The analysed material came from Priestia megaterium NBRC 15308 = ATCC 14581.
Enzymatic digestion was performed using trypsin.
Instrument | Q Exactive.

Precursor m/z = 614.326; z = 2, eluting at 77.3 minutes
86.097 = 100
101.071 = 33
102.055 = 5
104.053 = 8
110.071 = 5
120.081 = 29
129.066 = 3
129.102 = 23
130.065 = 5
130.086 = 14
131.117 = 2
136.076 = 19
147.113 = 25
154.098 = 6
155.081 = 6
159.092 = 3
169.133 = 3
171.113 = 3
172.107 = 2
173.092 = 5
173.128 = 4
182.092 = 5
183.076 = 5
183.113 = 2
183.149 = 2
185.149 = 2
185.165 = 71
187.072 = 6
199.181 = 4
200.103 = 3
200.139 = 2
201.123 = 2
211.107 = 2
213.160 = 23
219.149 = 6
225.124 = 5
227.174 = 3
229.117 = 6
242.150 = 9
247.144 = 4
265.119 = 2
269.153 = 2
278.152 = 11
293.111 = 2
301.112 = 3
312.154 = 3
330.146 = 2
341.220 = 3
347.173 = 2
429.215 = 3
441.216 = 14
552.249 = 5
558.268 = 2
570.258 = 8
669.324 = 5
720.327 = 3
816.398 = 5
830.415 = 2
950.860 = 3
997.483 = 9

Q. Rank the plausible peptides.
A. VLQAFVEYMK
Estimated probability: 99%

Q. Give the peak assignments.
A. y1 (147.113), y2 (278.152), y3 (441.216), y4 (570.258), y5 (669.324), y6 (816.398), b2 (213.160), b3 (341.220), y1-H2O (129.102), y1-NH3 (130.086), y4-H2O (552.249), y8-H2O (997.483), a2 (185.165), internal QA-CO (172.107), internal QA (200.103), internal VE-CO (201.123), internal VE-H2O (211.107), internal FV-CO (219.149), internal VE (229.117), internal LQ (242.150), internal FV (247.144), internal EY-CO (265.119), internal EY (293.111), internal QAF (347.173), immonium L/I (86.097), immonium Q (101.071), immonium E (102.055), immonium M (104.053), immonium F (120.081), immonium Y (136.076)

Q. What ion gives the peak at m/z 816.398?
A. That's y6 at m/z 816.398, in other words the last 6 residues (FVEYMK), charge 1+.

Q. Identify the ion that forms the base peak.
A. m/z 86.097 corresponds to immonium L/I, i.e. the immonium ion of leucine or isoleucine.

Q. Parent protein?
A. Diguanylate cyclase domain protein (BG04_3227, A0A0B6AT59), residues 291 to 300.